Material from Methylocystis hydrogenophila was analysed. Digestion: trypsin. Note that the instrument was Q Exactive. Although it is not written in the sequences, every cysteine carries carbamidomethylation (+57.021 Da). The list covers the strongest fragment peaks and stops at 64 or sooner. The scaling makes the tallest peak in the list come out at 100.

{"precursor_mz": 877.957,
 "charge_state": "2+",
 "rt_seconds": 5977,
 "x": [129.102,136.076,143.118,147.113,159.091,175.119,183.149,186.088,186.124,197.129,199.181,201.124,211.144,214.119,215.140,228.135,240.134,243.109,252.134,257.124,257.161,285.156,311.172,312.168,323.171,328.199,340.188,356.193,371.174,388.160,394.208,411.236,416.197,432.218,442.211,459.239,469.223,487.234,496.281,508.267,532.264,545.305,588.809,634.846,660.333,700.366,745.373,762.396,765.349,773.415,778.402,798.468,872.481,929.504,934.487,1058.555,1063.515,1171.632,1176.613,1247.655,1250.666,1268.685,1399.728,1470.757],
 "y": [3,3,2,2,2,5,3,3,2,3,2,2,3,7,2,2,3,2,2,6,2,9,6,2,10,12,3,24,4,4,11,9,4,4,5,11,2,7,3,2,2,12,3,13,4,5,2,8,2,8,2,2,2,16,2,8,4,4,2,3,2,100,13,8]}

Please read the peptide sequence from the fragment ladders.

The precursor appears at m/z 877.957 with charge 2+; its neutral mass is 1753.899 Da.

The y series goes from the C-terminus, and its starting value is water plus a proton (19.018):
y1 175.119: +156.101 = R
y(n) 432.218: +257.099 = perhaps A + W, or C(+57.02) + P, or E + Q (order unknown)
y(n) 545.305: +113.087 = L/I
y(n) 660.333: +115.028 = D
y(n) 773.415: +113.082 = L/I
y(n) 872.481: +99.066 = V
y(n) 929.504: +57.023 = G
y(n) 1058.555: +129.051 = E
y(n) 1171.632: +113.077 = L/I
y(n) 1268.685: +97.053 = P
y(n) 1399.728: +131.043 = M
y(n) 1470.757: +71.029 = A
Taking the last y ion from MH+ leaves 284.15 = perhaps Q + R (order unknown)

b-ion series, N-terminus onward, starting at 1.007 (a proton):
b(n) 214.119: +213.112 = perhaps G + R, or N + V (order unknown)
b(n) 285.156: +71.037 = A
b(n) 356.193: +71.037 = A
b(n) 487.234: +131.041 = M

That gives [gap 213.112]AAMPLEGVLDL[gap 257.099]R; these steps do not settle the rest. Leu and Ile weigh the same, so both are written L.

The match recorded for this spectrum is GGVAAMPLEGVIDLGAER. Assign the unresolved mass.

The gap of 213.112 is GGV, calculated 213.111.
The gap of 257.099 is GAE, calculated 257.101.
Its calculated mass is 1753.903 Da, and the precursor gives 1753.899.

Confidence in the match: firm, 99%
Annotated peaks: 1268.685 is y12 | 356.193 is b5 | 929.504 is y9 | 1399.728 is y13 | 634.846 is y12^2 | 545.305 is y5 | 328.199 is a5 | 459.239 is a6 | 285.156 is b4 | 1058.555 is y10 | 773.415 is y7 | 762.396 is y15-H2O^2 | 1470.757 is y14 | 487.234 is b6 | 214.119 is b3 | 175.119 is y1 | 700.366 is y13^2 | 1171.632 is y11 | 660.333 is y6 | 371.174 is int(AAMP) | 432.218 is y4 | 183.149 is int(PL-CO) | 340.188 is int(PLE) | 211.144 is int(PL) | 1250.666 is y12-H2O | 257.161 is a4 | 186.124 is a3 | 872.481 is y8 | 469.223 is b6-H2O | 228.135 is int(GVA)